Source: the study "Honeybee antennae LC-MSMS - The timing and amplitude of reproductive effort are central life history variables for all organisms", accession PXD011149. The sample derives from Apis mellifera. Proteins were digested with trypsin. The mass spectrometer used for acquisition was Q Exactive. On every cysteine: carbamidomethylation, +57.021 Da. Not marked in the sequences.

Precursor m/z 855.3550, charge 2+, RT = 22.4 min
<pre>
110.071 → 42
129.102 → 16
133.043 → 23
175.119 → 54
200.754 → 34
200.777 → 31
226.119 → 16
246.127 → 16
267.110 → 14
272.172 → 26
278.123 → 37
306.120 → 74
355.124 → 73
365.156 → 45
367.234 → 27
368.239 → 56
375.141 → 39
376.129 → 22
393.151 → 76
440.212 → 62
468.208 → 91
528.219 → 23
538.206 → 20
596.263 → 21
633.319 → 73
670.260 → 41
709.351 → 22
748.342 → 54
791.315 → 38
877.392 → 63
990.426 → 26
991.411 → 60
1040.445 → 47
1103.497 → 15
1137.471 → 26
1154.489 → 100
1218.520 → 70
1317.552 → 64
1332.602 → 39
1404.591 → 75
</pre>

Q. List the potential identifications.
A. (-17.03)-QGHSYNYEDSEIER
Probability: 0.99
Lower-ranked matches: none in contention

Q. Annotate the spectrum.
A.
| m/z | ion |
|---|---|
| 110.071 | immonium H |
| 175.119 | y1 |
| 278.123 | a3 |
| 306.120 | b3 |
| 365.156 | a4 |
| 375.141 | b4-18 |
| 376.129 | b4-17 |
| 393.151 | b4 |
| 538.206 | b5-18 |
| 633.319 | y5 |
| 670.260 | b6 |
| 748.342 | y6 |
| 791.315 | y13-17^2+ |
| 877.392 | y7 |
| 1040.445 | y8 |
| 1137.471 | y9-17 |
| 1154.489 | y9 |
| 1317.552 | y10 |
| 1404.591 | y11 |

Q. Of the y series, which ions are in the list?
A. y1, y5, y6, y7, y8, y9, y10 and y11.

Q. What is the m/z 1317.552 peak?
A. The signal at m/z 1317.552 is annotated y10: the last 10 residues (YNYEDSEIER), charge 1+.

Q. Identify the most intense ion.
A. Ion y9 is the peak at m/z 1154.489: the last 9 residues (NYEDSEIER), charge 1+.

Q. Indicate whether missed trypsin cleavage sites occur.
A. Zero.